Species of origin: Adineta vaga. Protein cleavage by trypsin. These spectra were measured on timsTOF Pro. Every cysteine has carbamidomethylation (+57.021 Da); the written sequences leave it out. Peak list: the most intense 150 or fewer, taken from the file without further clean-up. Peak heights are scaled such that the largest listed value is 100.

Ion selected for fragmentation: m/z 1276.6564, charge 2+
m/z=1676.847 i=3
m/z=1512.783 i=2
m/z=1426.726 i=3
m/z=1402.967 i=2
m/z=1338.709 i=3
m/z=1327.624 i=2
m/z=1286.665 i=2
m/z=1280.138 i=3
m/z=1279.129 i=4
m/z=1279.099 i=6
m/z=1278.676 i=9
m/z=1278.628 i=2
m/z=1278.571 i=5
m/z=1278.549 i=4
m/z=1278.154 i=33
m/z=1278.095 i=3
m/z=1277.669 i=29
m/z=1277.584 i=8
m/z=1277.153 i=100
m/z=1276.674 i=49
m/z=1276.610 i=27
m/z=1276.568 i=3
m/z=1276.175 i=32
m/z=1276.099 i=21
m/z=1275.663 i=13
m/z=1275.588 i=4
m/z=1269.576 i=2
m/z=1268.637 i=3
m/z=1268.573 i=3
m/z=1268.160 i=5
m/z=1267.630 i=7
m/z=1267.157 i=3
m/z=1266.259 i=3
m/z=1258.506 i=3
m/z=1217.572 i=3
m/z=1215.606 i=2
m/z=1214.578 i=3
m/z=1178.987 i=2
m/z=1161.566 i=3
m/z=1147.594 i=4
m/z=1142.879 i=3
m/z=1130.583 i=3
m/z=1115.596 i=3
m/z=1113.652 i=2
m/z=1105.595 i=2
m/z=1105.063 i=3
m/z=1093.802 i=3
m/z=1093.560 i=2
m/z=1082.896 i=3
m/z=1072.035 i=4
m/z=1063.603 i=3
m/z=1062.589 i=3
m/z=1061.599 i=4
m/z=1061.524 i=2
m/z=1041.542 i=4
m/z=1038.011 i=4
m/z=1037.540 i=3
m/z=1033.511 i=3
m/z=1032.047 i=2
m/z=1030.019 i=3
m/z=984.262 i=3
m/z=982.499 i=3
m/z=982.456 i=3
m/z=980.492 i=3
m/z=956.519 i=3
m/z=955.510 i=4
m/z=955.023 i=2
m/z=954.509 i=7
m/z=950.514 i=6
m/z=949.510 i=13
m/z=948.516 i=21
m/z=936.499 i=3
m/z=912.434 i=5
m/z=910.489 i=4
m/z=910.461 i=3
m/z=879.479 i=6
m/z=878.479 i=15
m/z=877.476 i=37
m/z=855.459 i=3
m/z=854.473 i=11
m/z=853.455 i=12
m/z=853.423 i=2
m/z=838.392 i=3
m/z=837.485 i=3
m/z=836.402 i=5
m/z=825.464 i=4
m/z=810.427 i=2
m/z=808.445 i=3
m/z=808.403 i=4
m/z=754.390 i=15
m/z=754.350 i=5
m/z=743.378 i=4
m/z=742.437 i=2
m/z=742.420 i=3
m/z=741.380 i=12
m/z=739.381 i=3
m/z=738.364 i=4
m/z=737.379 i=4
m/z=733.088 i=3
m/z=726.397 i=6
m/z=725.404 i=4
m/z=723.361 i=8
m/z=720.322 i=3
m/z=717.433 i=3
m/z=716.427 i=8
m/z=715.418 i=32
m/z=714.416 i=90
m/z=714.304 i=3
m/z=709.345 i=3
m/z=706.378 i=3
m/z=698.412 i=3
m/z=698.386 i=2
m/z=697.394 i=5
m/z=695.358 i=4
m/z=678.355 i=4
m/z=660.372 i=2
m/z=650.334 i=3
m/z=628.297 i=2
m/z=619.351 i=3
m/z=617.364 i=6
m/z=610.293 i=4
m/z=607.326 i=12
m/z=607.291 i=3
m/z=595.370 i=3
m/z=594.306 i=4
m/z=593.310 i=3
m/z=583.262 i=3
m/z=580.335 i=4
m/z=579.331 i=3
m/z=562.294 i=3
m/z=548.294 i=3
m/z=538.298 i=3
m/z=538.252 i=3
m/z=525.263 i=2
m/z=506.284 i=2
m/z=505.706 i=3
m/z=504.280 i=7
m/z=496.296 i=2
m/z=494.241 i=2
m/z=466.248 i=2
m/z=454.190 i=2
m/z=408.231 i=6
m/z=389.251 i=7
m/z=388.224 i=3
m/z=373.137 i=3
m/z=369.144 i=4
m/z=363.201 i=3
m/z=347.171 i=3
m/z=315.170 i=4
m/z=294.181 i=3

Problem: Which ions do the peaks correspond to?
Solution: y3 +TIR at 389.251, y4 +D at 504.280, y5 +L at 617.364, y6 +P at 714.416, y7 +Y at 877.476, y8 +A at 948.516, y9 +L at 1061.599, y18^2+ at 1037.540, b3 +FLF at 408.231, b5 +AQ at 607.326, b6 +F at 754.390, b7 +V at 853.455, b8 +T at 954.509, b9 +S at 1041.542, b11 +SS at 1215.606, y6-17 at 697.394, b6-17 at 737.379, b8-18 at 936.499, b12-17 at 1327.624, a5 at 579.331, a6 at 726.397, a7 at 825.464, precursor-17^2+ at 1268.160, internal FAQ at 347.171, internal FAQF at 494.241, y6 isotope at 715.418, y6 2nd isotope at 716.427, y6 3rd isotope at 717.433, y7 isotope at 878.479, y7 2nd isotope at 879.479, b8 isotope at 955.510, b8 2nd isotope at 956.519

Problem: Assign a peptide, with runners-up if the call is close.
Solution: FLFAQFVTSSSEFLAYPLDTIR
Chance of being right: 99%
Probably mixed in: LCYVALDFEQEMATAASSSSLEK (2+), giving b5 at 607.291, y6 at 650.334, y8 at 808.403, y10 at 980.492